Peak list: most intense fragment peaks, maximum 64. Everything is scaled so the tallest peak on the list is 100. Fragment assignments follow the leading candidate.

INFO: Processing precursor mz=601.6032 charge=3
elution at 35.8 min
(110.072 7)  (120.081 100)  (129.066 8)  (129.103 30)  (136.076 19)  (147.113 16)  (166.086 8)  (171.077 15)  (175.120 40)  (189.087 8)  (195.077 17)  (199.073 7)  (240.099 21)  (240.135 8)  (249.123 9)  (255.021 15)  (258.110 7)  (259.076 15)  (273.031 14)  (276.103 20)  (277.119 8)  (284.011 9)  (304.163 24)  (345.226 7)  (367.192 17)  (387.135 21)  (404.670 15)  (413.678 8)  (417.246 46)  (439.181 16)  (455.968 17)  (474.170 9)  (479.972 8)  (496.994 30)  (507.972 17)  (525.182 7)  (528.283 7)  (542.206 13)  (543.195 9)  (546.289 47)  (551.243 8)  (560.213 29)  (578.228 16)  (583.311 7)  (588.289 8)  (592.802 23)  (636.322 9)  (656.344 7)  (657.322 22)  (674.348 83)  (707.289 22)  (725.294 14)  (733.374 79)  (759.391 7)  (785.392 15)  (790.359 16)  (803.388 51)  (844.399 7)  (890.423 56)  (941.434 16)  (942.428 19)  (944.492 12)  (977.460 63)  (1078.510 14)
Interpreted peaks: 175.120 y1, 304.163 y2, 417.246 y3, 546.289 y4, 674.348 y5, 803.388 y6, 890.423 y7, 977.460 y8, 1078.510 y9, 276.103 b2, 578.228 b5, 725.294 b6, 528.283 y4-H2O, 656.344 y5-H2O, 657.322 y5-NH3, 259.076 b2-NH3, 387.135 b3-NH3, 474.170 b4-NH3, 560.213 b5-H2O, 707.289 b6-H2O, 171.077 internal-TS-H2O, 189.087 internal-TS, 240.099 internal-EQ-H2O, 249.123 internal-FT, 258.110 internal-EQ, 120.081 imm. F
Call: QM[Oxidation]QSSFTSSEQELER
Probability: 99%
PTMs: oxidation on M2 | Chemical formula: C72H115N21O31S | Calculated mass: 1801.7789 Da | Explained intensity: 58% | Bond coverage: 11 of 14 | Species: Homo sapiens

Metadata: Organism of origin: Homo sapiens. Digest: trypsin. Fragmentation used: HCD.